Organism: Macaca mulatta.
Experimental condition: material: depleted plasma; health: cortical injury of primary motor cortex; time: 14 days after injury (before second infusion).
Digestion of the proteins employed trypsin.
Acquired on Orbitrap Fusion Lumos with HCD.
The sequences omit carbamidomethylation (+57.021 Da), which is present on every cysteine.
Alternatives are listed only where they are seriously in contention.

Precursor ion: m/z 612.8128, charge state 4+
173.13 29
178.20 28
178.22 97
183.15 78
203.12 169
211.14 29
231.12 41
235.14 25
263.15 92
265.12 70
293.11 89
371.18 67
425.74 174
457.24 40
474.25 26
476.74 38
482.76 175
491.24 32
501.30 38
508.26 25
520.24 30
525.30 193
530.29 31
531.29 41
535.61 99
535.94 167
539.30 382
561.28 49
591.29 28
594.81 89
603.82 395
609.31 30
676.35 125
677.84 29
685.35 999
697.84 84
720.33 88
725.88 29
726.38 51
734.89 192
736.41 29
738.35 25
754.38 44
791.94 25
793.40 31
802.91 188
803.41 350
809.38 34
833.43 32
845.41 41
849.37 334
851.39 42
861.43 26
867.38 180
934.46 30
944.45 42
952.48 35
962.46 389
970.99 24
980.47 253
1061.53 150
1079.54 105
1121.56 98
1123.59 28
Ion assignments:
- 183.15: int PL-CO
- 211.14: int PL
- 263.15: y4++
- 265.12: int YE-CO
- 293.11: int YE
- 425.74: y7++
- 457.24: y11+++
- 474.25: y8-NH3++
- 482.76: y8++
- 508.26: b5+
- 520.24: int YELN
- 525.30: y4+
- 530.29: y9-H2O++
- 539.30: y9++
- 591.29: b6-H2O+
- 594.81: y10-H2O++
- 603.82: y10++
- 676.35: y11-H2O++
- 685.35: y11++
- 720.33: b7-H2O+
- 725.88: y12-H2O++
- 726.38: y12-NH3++
- 734.89: y12++
- 738.35: b7+
- 849.37: b8-H2O+
- 867.38: b8+
- 952.48: a9+
- 970.99: y16++
- 980.47: b9+
- 1061.53: b10-H2O+
- 1079.54: b10+
Possible identities:
  EGAIHTEELVYELNPLDHRGR [firm]
Calculated mass: 2447.2193 Da | Bond coverage: 10 of 20 | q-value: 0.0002 | Order not fixed by the main ion series: E1-H5, T6-E7, P15-D17, H18-R21